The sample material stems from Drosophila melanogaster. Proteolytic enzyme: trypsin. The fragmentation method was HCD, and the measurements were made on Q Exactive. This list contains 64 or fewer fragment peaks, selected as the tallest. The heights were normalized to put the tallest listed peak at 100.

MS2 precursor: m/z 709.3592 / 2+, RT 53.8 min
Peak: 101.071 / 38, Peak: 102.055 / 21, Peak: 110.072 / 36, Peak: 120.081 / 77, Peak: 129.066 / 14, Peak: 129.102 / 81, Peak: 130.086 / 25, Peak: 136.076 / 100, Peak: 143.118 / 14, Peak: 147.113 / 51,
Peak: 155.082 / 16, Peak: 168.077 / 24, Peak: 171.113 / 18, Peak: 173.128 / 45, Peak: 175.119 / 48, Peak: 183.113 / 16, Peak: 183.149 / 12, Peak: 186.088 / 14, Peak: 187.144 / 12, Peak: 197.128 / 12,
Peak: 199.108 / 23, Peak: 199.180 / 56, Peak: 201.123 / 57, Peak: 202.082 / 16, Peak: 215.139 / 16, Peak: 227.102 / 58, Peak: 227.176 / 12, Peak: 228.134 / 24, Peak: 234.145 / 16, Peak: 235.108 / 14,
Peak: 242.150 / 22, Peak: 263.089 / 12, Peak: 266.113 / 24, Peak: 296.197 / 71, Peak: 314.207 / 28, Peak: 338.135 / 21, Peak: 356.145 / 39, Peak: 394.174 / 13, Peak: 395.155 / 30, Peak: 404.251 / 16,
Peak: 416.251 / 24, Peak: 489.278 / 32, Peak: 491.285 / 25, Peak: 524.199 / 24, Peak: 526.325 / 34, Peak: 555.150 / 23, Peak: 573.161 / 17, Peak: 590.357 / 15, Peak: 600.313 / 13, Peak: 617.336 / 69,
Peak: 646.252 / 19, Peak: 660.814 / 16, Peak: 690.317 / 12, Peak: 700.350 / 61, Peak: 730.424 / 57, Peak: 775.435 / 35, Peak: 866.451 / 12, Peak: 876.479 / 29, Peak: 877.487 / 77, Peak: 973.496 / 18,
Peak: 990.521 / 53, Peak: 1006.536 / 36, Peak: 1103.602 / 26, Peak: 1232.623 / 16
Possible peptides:
1. QGPEEFIQSNIR (confidence 99%)
Elemental formula: C61H96N18O21 | Precursor mass error: +2.9 ppm | Explained intensity: 37% | Bonds covered: 7 of 11 | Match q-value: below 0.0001 | Source protein: FI01414p (Mtr3, Q9VW53) | Taxon: Drosophila melanogaster | Measured neutral mass: 1416.704 Da | Order not shown by the fragments: Q1-G2, P3-E4, S9-I11
Annotation:
101.071: a1
102.055: Imm-E
120.081: Imm-F
168.077: b2-18
175.119: y1
186.088: b2
266.113: b3-17
338.135: internal PEE-18
356.145: internal PEE
394.174: b4-18
395.155: b4-17
489.278: y4
524.199: b5-17
600.313: y5-17
617.336: y5
700.350: precursor-18^2
730.424: y6
877.487: y7
1006.536: y8
1232.623: y10